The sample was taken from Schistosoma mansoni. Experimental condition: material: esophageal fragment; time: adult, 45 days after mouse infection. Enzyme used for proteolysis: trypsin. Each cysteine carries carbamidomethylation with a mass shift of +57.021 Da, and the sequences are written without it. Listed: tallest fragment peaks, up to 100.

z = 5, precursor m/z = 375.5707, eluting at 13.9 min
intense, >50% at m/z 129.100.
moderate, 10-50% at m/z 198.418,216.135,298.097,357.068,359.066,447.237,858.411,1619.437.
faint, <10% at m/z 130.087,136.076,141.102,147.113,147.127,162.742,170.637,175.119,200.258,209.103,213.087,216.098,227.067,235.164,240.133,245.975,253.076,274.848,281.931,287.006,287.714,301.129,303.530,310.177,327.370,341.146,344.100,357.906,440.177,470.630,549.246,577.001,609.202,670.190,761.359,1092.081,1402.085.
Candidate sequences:
- SCHNSSQSKPDQAHYK | very likely, 90%
Calculated monoisotopic mass: 1872.8173 Da
Intensity explained: 16%
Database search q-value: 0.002
Protein: T-complex protein 1 subunit alpha (A0A3Q0KCS6)
Residues: 466-481
Neutral mass: 1872.817 Da
Stretches of unproven order: S1-K9, D11-A13
Fragment ions: 858.411 = y7; 447.237 = y3; 130.087 = y1-NH3; 147.113 = y1; 761.359 = y6; 310.177 = y2; 136.076 = Y immonium